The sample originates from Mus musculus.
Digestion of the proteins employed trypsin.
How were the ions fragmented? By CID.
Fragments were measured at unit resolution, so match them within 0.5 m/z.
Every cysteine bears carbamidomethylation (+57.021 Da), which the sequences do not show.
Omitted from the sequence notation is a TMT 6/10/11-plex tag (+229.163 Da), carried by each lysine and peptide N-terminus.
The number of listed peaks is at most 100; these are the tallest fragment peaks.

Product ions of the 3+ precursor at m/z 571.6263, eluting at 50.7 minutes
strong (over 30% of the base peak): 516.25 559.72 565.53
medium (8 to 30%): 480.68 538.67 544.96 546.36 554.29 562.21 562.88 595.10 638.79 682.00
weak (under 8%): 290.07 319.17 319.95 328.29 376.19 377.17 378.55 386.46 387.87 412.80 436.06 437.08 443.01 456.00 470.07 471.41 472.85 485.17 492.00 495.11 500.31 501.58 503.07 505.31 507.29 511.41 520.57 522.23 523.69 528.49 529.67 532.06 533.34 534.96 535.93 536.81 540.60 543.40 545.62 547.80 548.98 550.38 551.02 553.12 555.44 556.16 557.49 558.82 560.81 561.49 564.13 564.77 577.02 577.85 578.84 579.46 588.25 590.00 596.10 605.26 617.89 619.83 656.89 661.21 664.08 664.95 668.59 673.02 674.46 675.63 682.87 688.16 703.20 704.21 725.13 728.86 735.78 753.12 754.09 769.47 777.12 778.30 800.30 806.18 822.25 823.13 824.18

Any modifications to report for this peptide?
No, none to report.

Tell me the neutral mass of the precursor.
The calculation (m/z − 1.00728) × 3 returns 1711.857 Da.

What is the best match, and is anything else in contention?
GVSTVTDAASGTFDR
Confidence: very strong, 99%

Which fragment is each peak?
437.08  y3
480.68  b8++
516.25  b9++
559.72  b10++
565.53  p-H2O+++
595.10  y5
596.10  y5 13C
638.79  b12++
682.00  y6
682.87  y6 13C
753.12  y7
754.09  y7 13C

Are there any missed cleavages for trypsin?
Count: 0.